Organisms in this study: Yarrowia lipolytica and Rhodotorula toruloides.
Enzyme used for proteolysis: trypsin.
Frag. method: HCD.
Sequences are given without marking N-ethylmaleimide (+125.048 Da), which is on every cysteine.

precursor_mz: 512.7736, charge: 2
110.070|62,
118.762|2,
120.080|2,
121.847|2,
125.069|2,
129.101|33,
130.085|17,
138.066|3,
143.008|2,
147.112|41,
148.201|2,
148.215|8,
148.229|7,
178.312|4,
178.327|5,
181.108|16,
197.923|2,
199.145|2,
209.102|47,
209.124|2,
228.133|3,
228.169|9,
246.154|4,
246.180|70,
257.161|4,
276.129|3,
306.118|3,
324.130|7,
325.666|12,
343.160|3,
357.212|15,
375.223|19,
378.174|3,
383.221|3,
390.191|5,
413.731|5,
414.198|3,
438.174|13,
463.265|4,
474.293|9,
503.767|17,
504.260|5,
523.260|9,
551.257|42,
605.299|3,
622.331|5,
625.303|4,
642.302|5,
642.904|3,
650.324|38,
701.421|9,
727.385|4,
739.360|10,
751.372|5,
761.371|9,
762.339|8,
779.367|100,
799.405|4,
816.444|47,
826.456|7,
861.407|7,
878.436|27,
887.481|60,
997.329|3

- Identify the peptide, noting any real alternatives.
  HADNLVEVK
Chance of being right: 99%

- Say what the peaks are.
  110.070 [immonium H], 129.101 [y(1)-H2O], 130.085 [y(1)-NH3], 147.112 [y(1)], 181.108 [a(2)], 209.102 [b(2)], 228.133 [NL internal], 228.169 [y(2)-H2O], 246.180 [y(2)], 276.129 [b(5)++], 306.118 [b(3)-H2O], 324.130 [b(3)], 325.666 [b(6)++], 343.160 [DNL internal], 357.212 [y(3)-H2O], 375.223 [y(3)], 390.191 [b(7)++], 414.198 [ADNL internal], 438.174 [b(4)], 474.293 [y(4)], 503.767 [prec-H2O++], 504.260 [prec-NH3++], 523.260 [a(5)], 551.257 [b(5)], 622.331 [a(6)], 650.324 [b(6)], 701.421 [y(6)], 751.372 [a(7)], 762.339 [b(7)-NH3], 779.367 [b(7)], 816.444 [y(7)], 861.407 [b(8)-NH3], 878.436 [b(8)], 887.481 [y(8)]

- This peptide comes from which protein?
  Golgi apyrase (Rt10032_c02g0937, A0A511K992, Rhodotorula toruloides), residues 479 to 487; it is shared, with other genes numbering 2.

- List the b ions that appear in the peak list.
  b2, b3, b4, b5, b6, b7 and b8.

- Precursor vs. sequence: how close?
  From the calculated m/z, 512.7747, an error of -2.2 ppm follows.

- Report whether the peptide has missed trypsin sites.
  None.